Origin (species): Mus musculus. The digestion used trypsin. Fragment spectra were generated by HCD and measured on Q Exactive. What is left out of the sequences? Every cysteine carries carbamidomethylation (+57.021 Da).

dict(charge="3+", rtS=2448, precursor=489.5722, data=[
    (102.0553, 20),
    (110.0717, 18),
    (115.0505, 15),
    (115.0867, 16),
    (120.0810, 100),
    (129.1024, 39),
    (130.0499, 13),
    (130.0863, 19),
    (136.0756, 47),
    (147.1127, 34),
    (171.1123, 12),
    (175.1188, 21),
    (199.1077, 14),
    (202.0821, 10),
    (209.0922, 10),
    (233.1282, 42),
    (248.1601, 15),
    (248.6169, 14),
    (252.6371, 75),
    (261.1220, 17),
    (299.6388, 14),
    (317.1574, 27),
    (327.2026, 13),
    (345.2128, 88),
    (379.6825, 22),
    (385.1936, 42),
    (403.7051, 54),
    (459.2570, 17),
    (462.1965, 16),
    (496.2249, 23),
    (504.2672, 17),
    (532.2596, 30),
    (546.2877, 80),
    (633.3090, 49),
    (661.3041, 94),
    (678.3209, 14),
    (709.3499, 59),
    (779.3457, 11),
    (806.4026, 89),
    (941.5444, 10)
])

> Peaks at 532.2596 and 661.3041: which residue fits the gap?
Delta = 129.0445; match: glutamate (E) (residue mass 129.0426).

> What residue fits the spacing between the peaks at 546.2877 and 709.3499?
The gap equals 163.0622 and corresponds to tyrosine (Y), which has a residue mass of 163.0633.

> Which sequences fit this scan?
#1 GGNRFEPYSNPTK (confident)

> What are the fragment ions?
Imm-E 102.0553, b2+ 115.0505, Imm-F 120.0810, y1-H2O+ 129.1024, y1-NH3+ 130.0863, Imm-Y 136.0756, y1+ 147.1127, int(PT-CO) 171.1123, int(PT) 199.1077, int(SN) 202.0821, int(PY-CO) 233.1282, y2+ 248.1601, int(PY) 261.1220, y3-H2O+ 327.2026, y3+ 345.2128, b7++ 379.6825, b4+ 385.1936, y7++ 403.7051, y4+ 459.2570, int(PYSN) 462.1965, a5+ 504.2672, b5+ 532.2596, y5+ 546.2877, a6+ 633.3090, b6+ 661.3041, y6+ 709.3499, y7+ 806.4026

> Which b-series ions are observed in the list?
b2, b4, b5, b6 and b7.

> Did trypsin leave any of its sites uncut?
After R4; 1 in total.

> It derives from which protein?
Heterogeneous nuclear ribonucleoprotein M (Hnrnpm, Q9D0E1), residues 56 to 68.